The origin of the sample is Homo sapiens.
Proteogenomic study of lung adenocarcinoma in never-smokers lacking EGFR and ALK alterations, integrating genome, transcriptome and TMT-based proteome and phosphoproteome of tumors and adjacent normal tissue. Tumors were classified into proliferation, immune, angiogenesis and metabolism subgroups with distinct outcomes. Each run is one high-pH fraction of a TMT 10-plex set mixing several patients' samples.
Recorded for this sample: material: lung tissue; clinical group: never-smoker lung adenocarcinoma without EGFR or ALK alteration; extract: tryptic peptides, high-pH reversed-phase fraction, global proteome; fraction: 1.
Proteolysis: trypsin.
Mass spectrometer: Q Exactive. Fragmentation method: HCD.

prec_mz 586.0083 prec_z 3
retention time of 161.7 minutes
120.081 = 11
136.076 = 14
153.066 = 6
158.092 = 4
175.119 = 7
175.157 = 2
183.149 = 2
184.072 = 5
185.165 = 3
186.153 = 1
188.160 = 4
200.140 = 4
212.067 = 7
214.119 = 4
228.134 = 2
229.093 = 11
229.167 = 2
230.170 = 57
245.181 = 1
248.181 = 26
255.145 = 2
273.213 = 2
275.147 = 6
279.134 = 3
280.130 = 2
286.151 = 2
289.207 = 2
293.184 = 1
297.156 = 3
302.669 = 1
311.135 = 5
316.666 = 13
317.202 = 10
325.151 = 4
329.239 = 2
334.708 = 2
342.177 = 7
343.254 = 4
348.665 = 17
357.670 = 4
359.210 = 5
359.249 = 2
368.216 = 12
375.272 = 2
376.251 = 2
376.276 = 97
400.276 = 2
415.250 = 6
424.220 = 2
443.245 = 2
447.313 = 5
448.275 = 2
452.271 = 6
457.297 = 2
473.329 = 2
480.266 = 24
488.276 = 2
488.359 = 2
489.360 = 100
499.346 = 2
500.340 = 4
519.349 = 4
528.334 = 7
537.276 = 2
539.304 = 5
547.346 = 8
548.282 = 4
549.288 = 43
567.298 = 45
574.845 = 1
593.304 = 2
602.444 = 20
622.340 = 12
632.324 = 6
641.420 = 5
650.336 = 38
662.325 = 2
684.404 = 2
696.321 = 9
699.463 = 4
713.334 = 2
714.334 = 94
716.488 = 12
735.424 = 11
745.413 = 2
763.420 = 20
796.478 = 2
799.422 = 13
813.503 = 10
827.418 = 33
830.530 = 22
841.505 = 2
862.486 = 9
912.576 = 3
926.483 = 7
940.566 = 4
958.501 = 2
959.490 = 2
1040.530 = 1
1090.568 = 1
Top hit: (tmt)-SYSM(ox)IVNNLLK(tmt)
Assignment confidence: confident, 99%
PTMs: a TMT 6/10/11-plex tag on the N-terminus, oxidation on M4 and a TMT 6/10/11-plex tag on K11 | Formula: C73[13C]8H136N16[15N]2O22S | Calculated monoisotopic mass: 1755.0006 Da | Cleavages seen: 10 of 10 | Taxon: Homo sapiens | Neutral mass: 1755.003 Da | Residues the ladder does not order: none
Fragment assignments: {"y1": 376.276, "y2": 489.360, "y2^2": 245.181, "y3": 602.444, "y4": 716.488, "y5": 830.530, "b1": 317.202, "b2": 480.266, "b3": 567.298, "b4": 714.334, "b5": 827.418, "b6": 926.483, "b7": 1040.530, "y1-NH3": 359.249, "y4-NH3": 699.463, "y5-NH3": 813.503, "y6-NH3": 912.576, "b3-H2O": 549.288, "b4-CH4SO": 650.336, "b4-H2O": 696.321, "b5-CH4SO": 763.420, "b6-CH4SO": 862.486, "b8-CH4SO": 1090.568, "a1": 289.207, "a2": 452.271, "a3": 539.304, "a5": 799.422, "int(NL-CO)": 200.140, "int(VN)": 214.119, "int(NL)": 228.134, "int(NN)": 229.093, "int(NNL)": 342.177, "imm Y": 136.076, "tag ion": 230.170}